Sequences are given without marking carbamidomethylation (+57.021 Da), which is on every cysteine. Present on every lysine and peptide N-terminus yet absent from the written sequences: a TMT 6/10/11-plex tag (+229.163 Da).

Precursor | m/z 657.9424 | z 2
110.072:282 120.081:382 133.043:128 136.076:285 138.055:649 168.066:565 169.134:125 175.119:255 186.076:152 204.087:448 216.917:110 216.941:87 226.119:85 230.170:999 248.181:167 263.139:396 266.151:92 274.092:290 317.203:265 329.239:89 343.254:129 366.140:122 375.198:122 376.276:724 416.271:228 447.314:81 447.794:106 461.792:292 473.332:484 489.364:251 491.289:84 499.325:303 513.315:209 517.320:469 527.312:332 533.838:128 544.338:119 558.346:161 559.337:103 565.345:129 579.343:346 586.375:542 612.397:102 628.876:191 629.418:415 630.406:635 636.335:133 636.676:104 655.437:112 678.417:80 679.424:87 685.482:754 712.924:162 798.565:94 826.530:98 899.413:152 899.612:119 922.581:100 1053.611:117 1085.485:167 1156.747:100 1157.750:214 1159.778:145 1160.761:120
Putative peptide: SVTLPVLK (0.99)
Modified residues: only the fixed ones; Calculated mass: 1313.8688 Da; Precursor error: +1.1 ppm; Share of listed intensity explained: 31%; Precursor neutral mass: 1313.870 Da; Order not fixed by the main ion series: P5-V6
Interpreted peaks: 230.17: whole tag; 317.20: b1; 376.28: y1; 416.27: b2; 489.36: y2; 517.32: b3; 612.40: b4-H2O; 630.41: b4; 685.48: y4; 798.57: y5; 826.53: b6; 899.61: y6

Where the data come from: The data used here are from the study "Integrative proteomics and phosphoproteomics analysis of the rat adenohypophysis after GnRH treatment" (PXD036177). Source organism: Rattus norvegicus. The sample: material: adenohypophysis; multiplexed conditions: negative control and GnRH (gonadorelin) treated. Proteins were proteolysed with trypsin. Instrument: Q Exactive HF; fragmentation: HCD.